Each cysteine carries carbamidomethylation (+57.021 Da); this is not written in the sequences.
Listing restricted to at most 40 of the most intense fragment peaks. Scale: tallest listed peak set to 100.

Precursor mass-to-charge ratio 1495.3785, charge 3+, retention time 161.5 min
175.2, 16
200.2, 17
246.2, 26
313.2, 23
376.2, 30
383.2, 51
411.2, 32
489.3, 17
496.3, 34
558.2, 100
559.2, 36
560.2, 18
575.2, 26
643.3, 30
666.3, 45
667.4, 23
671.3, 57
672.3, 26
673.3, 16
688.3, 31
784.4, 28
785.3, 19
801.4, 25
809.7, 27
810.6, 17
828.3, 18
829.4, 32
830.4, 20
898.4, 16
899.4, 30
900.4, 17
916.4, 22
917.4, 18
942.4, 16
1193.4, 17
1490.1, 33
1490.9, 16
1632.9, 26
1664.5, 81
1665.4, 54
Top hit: QALDM[Oxidation]ILDLEPDEELEDNPNQSDLIEQAAEM[Oxidation]LYGLIHAR
Match confidence: 0.90
Mods: oxidation on M5 and oxidation on M31; Error: +2.0 ppm; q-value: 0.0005; Measured neutral mass: 4483.114 Da; Residues the ladder does not order: Q1-A2, D4-M5, L9-N18, P19-I25, E26-M31, G34-L35
Explained peaks: 175.2 y1, 200.2 b2, 246.2 y2, 313.2 b3, 383.2 y3, 411.2 b4-17, 496.3 y4, 558.2 b5-17, 559.2 b5-17 iso1, 575.2 b5, 666.3 y6, 667.4 y6 iso1, 671.3 b6-17, 672.3 b6-17 iso1, 688.3 b6, 784.4 b7-17, 801.4 b7, 809.7 y14^2, 829.4 y7, 830.4 y7 iso1, 898.4 b8-18, 899.4 b8-17, 900.4 b8-17 iso1, 916.4 b8, 942.4 y8, 1193.4 y21^2

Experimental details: Sample source (organism): Mus musculus. Sample details: material: cells; treatment: bait: wild-type EGFP-ANKRD11. Proteins were digested with trypsin. The spectra were recorded with HCD fragmentation. Expect fragment mass errors of up to 0.5 m/z.